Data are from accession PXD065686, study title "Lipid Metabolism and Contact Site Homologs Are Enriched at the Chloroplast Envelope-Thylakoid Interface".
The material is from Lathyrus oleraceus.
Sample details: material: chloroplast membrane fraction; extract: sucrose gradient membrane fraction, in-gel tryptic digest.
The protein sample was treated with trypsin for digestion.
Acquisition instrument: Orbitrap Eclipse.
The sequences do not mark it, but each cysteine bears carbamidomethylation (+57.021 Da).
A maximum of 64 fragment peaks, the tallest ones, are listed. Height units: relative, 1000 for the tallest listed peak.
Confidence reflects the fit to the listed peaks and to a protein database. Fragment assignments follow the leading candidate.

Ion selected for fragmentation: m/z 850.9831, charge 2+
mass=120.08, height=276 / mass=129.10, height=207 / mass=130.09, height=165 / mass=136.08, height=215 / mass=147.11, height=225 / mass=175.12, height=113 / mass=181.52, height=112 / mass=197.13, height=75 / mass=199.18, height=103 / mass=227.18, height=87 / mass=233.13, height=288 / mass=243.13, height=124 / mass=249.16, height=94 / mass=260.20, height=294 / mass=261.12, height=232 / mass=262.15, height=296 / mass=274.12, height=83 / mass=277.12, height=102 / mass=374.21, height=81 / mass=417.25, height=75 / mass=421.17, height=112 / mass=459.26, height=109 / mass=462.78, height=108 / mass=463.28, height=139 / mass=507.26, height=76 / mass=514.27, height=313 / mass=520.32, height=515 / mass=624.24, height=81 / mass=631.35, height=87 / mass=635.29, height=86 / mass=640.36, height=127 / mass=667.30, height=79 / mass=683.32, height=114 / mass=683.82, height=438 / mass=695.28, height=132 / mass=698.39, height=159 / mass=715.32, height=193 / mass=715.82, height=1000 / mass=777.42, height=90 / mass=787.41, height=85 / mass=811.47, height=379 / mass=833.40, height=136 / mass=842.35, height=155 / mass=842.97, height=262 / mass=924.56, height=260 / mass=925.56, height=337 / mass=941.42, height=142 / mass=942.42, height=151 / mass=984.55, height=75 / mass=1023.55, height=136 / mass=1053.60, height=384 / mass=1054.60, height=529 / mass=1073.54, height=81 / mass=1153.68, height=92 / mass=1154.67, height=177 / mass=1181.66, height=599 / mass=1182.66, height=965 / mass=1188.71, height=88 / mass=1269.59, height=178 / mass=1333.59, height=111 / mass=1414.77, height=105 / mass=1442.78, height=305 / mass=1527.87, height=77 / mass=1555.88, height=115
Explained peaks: {"y1 +K": 147.11, "y2 +I": 260.20, "y4 +PY": 520.32, "y6 +EQ": 777.42, "b4": 514.27, "b6 +LA": 698.39, "b7 +L": 811.47, "b8 +L": 924.56, "b8²⁺": 462.78, "b9 +E": 1053.60, "b10 +Q": 1181.66, "y1-H2O": 129.10, "y1-NH3": 130.09, "y5-NH3": 631.35, "int PYI": 374.21, "imm(Y)": 136.08}
Peptide candidates:
  RLEDLALLEQPYIK (confident, 99%)
Precursor error: +0.5 ppm
Cleavages seen: 8 of 13
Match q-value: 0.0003
Source protein: Elongation factor Ts, mitochondrial (EFTS, A0A9D4YQ80)
Observed mass: 1699.952 Da
Order not shown by the fragments: R1-D4, L5-A6, P11-Y12